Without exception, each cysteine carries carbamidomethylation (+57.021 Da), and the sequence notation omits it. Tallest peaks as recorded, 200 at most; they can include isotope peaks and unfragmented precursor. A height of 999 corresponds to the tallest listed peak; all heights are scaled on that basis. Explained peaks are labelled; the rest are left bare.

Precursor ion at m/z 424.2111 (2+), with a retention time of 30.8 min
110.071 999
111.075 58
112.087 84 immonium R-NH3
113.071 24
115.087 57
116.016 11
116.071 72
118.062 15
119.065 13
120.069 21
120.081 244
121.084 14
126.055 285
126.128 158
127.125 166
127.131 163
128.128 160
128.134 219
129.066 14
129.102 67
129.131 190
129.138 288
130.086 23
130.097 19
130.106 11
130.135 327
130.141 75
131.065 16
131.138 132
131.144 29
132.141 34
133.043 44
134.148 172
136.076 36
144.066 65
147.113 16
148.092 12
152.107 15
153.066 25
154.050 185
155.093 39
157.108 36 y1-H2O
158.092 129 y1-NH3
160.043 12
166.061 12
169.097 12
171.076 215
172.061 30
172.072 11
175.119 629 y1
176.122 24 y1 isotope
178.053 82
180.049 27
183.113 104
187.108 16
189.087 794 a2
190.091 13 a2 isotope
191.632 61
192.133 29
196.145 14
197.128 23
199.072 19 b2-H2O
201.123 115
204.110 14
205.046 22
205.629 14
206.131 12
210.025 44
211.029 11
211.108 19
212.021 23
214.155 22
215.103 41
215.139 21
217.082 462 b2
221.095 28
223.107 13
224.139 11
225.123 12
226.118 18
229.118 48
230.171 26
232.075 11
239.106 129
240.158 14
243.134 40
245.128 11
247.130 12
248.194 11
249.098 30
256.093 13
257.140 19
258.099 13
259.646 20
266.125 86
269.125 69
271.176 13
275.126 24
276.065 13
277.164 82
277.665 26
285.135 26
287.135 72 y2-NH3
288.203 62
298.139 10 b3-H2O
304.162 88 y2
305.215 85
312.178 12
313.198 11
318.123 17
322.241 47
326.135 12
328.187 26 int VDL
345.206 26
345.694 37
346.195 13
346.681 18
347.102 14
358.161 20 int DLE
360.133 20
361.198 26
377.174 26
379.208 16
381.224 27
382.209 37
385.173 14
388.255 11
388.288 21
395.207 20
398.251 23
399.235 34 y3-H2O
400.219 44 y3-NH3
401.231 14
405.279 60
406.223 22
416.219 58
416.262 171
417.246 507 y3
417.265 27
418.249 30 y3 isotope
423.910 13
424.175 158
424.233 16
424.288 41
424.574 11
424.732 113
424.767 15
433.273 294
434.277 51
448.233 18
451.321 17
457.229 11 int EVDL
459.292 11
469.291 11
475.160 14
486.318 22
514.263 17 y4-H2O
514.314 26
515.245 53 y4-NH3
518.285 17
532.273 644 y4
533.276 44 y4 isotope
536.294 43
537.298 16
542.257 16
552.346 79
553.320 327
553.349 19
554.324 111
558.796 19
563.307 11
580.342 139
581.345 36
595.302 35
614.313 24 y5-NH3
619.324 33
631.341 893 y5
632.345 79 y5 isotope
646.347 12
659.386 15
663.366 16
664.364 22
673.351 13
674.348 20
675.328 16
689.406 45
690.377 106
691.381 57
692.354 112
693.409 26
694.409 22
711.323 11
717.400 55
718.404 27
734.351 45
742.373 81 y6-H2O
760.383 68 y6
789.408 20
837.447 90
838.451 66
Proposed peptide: SEVDLER
Probability: 0.99
Modifications: none
Monoisotopic mass: 846.4083 Da
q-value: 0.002
Protein match: GMP reductase 1 (Gmpr, Q9DCZ1)
Protein positions: 28-34
Order not shown by the fragments: none

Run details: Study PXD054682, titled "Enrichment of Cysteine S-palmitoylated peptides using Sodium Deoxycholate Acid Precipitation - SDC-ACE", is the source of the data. Species listed for the study: Acyrthosiphon pisum and Mus musculus. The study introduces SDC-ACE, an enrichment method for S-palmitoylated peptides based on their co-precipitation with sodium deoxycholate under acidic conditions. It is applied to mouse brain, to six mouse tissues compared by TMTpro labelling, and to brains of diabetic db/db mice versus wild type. Conditions of this sample: material: tissue membrane protein fraction (pooled TMT mix of six tissues); tmt channels: kidney, heart, brain, liver, brown adipose tissue, white adipose tissue (2 replicates each), tissue mixture; extract: SDC-ACE enriched de-palmitoylated peptides; method: TMTpro labelling, high pH RP fractionation, Orbitrap Exploris 480, HCD; fraction: high pH fraction 03. Proteins were digested with trypsin. MS/MS fragmentation: HCD.